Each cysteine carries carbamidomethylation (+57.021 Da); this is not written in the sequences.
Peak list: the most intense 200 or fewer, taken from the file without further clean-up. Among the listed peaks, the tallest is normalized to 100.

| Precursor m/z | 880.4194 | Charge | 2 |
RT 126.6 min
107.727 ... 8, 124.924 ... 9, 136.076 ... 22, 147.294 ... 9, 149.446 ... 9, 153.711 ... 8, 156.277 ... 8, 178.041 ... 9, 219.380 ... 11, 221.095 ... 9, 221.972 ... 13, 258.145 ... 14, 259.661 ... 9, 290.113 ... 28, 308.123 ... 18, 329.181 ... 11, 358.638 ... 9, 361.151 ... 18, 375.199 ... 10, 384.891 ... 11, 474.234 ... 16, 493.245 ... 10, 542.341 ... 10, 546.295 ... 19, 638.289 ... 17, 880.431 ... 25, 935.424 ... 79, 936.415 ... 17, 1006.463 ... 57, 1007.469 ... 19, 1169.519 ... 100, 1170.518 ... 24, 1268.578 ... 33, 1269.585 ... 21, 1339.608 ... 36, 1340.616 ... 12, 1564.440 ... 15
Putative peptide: YGSIAVYAPAEGGYEGR (99%)
Mods: none; Formula: C79H114N20O26; Calculated monoisotopic mass: 1758.8213 Da; Share of listed intensity explained: 69%; Backbone bonds with an ion: 8 of 16; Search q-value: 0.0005; Protein: NAD(P)H-quinone oxidoreductase subunit N, chloroplastic (LOC112279941, A0A2K1KUL0); Residues: 110-126; Order not shown by the fragments: Y1-G2, P9-E11, G12-R17
Ions assigned: 136.076 (immonium Y), 221.095 (b2), 258.145 (int. GSI), 290.113 (b3-H2O), 308.123 (b3), 329.181 (int. GSIA), 474.234 (b5-H2O), 638.289 (y6), 935.424 (y9), 1006.463 (y10), 1007.469 (y10 M+1), 1169.519 (y11), 1170.518 (y11 M+1), 1268.578 (y12), 1269.585 (y12 M+1), 1339.608 (y13), 1340.616 (y13 M+1)

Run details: Sample: Physcomitrium patens. Experimental condition: material: protonema; treatment: low light; mixed genotypes: wild type background (plastid roGFP2 sensor line) and gr1 knockout. Enzyme: trypsin. Instrument: Q Exactive, HCD.